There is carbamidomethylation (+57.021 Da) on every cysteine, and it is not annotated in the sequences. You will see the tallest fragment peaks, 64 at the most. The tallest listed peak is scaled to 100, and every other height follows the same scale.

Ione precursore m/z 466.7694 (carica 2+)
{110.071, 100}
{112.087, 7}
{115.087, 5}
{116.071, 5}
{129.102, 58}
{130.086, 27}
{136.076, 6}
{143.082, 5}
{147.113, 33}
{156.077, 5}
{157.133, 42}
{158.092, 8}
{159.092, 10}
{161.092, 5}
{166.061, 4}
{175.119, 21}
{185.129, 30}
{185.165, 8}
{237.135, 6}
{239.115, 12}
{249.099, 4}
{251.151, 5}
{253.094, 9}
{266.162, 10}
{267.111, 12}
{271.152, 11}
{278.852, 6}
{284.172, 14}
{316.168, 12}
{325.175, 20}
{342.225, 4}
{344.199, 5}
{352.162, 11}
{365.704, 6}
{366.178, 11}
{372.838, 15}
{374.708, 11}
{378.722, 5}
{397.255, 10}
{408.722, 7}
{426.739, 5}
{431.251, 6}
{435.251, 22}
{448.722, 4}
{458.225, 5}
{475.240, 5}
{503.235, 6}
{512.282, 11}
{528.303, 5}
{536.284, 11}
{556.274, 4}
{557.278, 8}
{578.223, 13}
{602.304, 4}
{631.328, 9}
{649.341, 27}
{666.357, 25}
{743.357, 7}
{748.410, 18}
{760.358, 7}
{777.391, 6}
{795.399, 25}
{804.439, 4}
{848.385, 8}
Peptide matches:
* ALVHDIHK, probability 99%
Modified residues: none
Molecular formula: C42H69N13O11
Calculated mass: 931.5240 Da
Precursor mass error: +0.3 ppm
Explained intensity: 61%
Source protein: Homoserine dehydrogenase (GQ588_09135, A0A857DK76)
Protein's organism: Dehalobacter restrictus
Neutral mass: 931.524 Da
Annotated peaks:
imm. H	110.071
y1-H2O	129.102
y1-NH3	130.086
y1	147.113
a2	157.133
b2	185.129
int. VH	237.135
int. IH	251.151
int. HD	253.094
y2-H2O	266.162
y2	284.172
y5-H2O 2+	316.168
y5 2+	325.175
int. VHD	352.162
y6-H2O 2+	365.704
int. HDI	366.178
y6 2+	374.708
y3	397.255
y7 2+	431.251
int. HDIH	503.235
y4	512.282
b5	536.284
y5-H2O	631.328
y5	649.341
y6	748.410

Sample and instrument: The sample derives from Dehalobacter restrictus. Cell-free extracts and soluble and membrane fractions from cultures grown on H2 with tetrachloroethene were analysed by discovery shotgun proteomics. These runs guided peptide selection for a targeted, heavy-peptide quantification. Digestion was done with trypsin. Acquisition: HCD on Orbitrap Exploris 480.